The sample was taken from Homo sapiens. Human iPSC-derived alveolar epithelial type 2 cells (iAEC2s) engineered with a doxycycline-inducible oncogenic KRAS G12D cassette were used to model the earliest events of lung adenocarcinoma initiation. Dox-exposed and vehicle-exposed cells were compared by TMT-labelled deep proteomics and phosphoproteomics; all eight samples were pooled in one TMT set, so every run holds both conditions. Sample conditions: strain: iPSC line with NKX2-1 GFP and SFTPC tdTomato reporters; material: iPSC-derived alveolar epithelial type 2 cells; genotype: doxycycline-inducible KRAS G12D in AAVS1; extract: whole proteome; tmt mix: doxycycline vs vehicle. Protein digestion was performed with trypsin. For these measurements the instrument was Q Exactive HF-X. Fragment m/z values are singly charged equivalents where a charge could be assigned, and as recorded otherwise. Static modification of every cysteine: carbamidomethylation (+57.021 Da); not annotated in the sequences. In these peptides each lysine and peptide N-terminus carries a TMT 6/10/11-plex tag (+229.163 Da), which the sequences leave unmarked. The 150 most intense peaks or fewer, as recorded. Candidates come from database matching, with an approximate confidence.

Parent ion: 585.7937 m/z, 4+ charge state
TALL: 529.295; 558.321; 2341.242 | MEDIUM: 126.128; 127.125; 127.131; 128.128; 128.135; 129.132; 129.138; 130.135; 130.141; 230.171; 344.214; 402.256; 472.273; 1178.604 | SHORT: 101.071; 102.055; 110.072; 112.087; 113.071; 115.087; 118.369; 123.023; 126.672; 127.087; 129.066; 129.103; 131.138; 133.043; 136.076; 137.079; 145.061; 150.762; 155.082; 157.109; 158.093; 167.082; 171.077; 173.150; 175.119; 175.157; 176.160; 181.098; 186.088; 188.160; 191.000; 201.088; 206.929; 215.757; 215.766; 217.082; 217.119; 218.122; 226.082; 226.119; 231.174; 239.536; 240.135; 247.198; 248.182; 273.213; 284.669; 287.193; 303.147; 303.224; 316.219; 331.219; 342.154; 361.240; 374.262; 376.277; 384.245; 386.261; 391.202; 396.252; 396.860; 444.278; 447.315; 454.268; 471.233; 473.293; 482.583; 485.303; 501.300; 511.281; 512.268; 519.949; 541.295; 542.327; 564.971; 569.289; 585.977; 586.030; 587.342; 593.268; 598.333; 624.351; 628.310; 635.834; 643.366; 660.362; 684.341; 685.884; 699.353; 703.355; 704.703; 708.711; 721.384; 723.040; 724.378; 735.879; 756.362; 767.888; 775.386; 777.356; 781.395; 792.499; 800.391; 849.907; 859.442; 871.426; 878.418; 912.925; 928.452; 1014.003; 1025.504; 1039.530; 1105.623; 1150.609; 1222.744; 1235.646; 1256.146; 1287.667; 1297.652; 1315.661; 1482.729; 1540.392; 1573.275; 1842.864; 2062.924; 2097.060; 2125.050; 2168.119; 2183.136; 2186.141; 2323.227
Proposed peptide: TAPSGSEYRHPGASDRPQPT
Assignment confidence: fairly confident
Modified residues: only the fixed ones | Precursor error: -0.0 ppm | Explained intensity: 33% | Bond coverage: 11 of 19 | Source protein: Pleiotropic regulator 1 (PLRG1, O43660) | Protein positions: 141-160 | Taxon: Homo sapiens | Order taken from the database: P3-G5, S6-E7, Y8-R9, S14-D15, R16-Q18, P19-T20
Ions assigned: 101.071 Imm-Q, 102.055 y1-18, 110.072 Imm-H, 112.087 Imm-R-17, 126.128 tag reporter, 127.125 tag reporter, 127.131 tag reporter, 128.128 tag reporter, 128.135 tag reporter, 129.132 tag reporter, 129.138 tag reporter, 130.135 tag reporter, 130.141 tag reporter, 131.138 tag reporter, 136.076 Imm-Y, 137.079 Imm-Y M+1, 217.119 y2, 218.122 y2 M+1, 230.171 whole tag, 231.174 whole tag M+1, 303.224 a1, 331.219 b1, 374.262 a2, 384.245 b2-18, 402.256 b2, 598.333 y5, 643.366 b5, 800.391 y7, 859.442 b7, 871.426 y8, 912.925 y17-17(2+), 928.452 y9, 1025.504 y10, 1150.609 a9, 1178.604 b9, 1287.667 a10, 1297.652 b10-18, 1315.661 b10